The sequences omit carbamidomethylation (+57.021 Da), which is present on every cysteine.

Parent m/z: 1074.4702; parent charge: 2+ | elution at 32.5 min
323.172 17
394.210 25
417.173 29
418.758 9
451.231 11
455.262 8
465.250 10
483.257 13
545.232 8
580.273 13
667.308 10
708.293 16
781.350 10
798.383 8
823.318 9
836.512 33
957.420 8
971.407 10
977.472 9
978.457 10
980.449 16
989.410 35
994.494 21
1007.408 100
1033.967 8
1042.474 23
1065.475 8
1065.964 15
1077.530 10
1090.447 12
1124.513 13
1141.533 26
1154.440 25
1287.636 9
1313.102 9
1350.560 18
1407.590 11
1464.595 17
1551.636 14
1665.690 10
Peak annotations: 417.173 = y4, 545.232 = y5, 708.293 = y6, 823.318 = y7, 1007.408 = y9, 1154.440 = y10, 1350.560 = y12, 1407.590 = y13, 1464.595 = y14, 1551.636 = y15, 1665.690 = y16, 989.410 = y20^2+, 483.257 = b6, 798.383 = b10, 994.494 = b12, 1141.533 = b13, 1090.447 = y10-64, 957.420 = y20-64^2+, 394.210 = b5-18, 465.250 = b6-18, 580.273 = b7-17, 667.308 = b8-17, 781.350 = b10-17, 977.472 = b12-17, 1077.530 = b13-64, 1124.513 = b13-17, 455.262 = a6, 1042.474 = p-64^2+, 1065.475 = p-18^2+, 1065.964 = p-17^2+
Possible sequences:
1. LGPSGANSGGPVM[Oxidation]PSDYQHSSS - 99%
Modifications: oxidation on M13
Formula: C88H134N26O35S
Monoisotopic mass: 2146.9226 Da
Source protein: Cyclin-dependent kinase 19 (CDK19, Q9BWU1)
Residues: 442-463
Taxon: Homo sapiens
Observed mass: 2146.926 Da
Order not shown by the fragments: L1-G2, P3-A6, P11-V12, P14-S15, H19-S22

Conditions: The sample originates from Homo sapiens. Fragmented by HCD.